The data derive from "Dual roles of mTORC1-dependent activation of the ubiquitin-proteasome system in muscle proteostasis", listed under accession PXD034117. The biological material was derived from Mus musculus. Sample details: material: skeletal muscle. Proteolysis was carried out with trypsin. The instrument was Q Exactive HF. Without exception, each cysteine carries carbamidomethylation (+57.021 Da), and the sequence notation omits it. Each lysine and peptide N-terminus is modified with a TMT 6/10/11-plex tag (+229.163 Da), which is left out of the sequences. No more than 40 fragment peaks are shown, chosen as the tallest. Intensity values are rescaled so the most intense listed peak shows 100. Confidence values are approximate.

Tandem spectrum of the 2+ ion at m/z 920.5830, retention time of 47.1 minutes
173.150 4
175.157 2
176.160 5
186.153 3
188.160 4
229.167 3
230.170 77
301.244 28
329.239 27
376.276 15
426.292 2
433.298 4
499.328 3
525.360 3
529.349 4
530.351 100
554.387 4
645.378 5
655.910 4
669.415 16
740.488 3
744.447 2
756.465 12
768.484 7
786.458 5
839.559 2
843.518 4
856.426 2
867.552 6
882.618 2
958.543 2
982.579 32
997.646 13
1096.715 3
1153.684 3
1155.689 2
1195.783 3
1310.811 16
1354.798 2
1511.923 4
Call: VPVKDVVDPGK - 0.99
Elemental formula: C76[13C]12H149N16[15N]3O22; Mass error: +4.1 ppm; Backbone bonds with an ion: 10 of 10; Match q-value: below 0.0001; Organism: Mus musculus; Order not fixed by the main ion series: none
Peak labels:
530.351: y3+
230.170: tag ion
301.244: a1+
329.239: b1+
669.415: PVKD internal
1310.811: b8+
376.276: y1+
997.646: b5+
756.465: y10++
768.484: PVKDV internal
867.552: PVKDVV internal
645.378: y4+
433.298: y2+
843.518: y6+
655.910: b8++
554.387: PVK internal
1511.923: y10+
1096.715: b6+
499.328: b5++
525.360: b3+
1195.783: b7+
882.618: b4+
958.543: y7+
744.447: y5+
426.292: b2+